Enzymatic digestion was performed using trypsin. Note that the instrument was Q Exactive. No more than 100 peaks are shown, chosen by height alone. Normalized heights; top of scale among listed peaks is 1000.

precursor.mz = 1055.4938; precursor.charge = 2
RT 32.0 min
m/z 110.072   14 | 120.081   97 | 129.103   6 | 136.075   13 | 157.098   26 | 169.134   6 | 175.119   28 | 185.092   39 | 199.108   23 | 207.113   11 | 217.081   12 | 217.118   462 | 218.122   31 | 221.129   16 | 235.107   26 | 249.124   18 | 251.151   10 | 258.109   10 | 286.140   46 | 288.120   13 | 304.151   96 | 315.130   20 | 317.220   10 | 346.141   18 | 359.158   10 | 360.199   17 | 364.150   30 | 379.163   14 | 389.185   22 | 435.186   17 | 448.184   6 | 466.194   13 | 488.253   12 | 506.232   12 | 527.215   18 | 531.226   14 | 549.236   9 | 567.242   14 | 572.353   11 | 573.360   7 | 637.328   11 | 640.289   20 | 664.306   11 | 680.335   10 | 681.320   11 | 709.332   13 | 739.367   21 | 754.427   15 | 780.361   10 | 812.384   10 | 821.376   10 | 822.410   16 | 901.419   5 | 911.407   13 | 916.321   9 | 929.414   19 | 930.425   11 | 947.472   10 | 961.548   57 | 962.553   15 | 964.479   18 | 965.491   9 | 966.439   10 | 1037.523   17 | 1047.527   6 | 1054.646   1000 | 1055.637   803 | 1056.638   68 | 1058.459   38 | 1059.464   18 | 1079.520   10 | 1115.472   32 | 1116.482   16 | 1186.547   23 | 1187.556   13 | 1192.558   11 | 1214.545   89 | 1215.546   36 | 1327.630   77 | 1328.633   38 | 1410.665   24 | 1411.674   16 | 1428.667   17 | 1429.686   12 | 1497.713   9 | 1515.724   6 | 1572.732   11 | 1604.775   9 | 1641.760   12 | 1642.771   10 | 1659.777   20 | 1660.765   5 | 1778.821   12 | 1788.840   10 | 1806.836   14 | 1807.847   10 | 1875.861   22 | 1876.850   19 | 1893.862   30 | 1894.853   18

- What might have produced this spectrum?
  FTDAAGQTHEGVITSGSFSPT
Confidence: 99%
Next best: -

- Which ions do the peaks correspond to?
  - Imm-H, 110.07
- Imm-F, 120.08
- internal GV-28, 129.10
- internal GV, 157.10
- internal SP, 185.09
- y2-18, 199.11
- internal SF-28, 207.11
- internal TD, 217.08
- y2, 217.12
- y2 M+1, 218.12
- a2, 221.13
- internal SF, 235.11
- b2, 249.12
- internal DAA, 258.11
- y3-18, 286.14
- internal TDA, 288.12
- y3, 304.15
- internal DAAG, 315.13
- b3-18, 346.14
- internal TDAA, 359.16
- b3, 364.15
- internal SGSF, 379.16
- b4, 435.19
- b5, 506.23
- b11-18^2, 549.24
- b17-18^2, 821.38
- a9, 901.42
- b9-18, 911.41
- b9, 929.41
- b9 M+1, 930.43
- b10, 1058.46
- b10 M+1, 1059.46
- b11, 1115.47
- b11 M+1, 1116.48
- a12, 1186.55
- a12 M+1, 1187.56
- b12, 1214.55
- b12 M+1, 1215.55
- b13, 1327.63
- b13 M+1, 1328.63
- b14-18, 1410.67
- b14-18 M+1, 1411.67
- b14, 1428.67
- b15-18, 1497.71
- b15, 1515.72
- b16, 1572.73
- y16, 1604.78
- b17-18, 1641.76
- b17-18 M+1, 1642.77
- b17, 1659.78
- b18-18, 1788.84
- b18, 1806.84
- b18 M+1, 1807.85
- b19-18, 1875.86
- b19-18 M+1, 1876.85
- b19, 1893.86
- b19 M+1, 1894.85

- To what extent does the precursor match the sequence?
  The theoretical m/z is 1055.4898, which gives an error of +3.8 ppm.

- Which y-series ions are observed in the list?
  y2, y3 and y16.

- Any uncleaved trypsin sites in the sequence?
  No site was missed.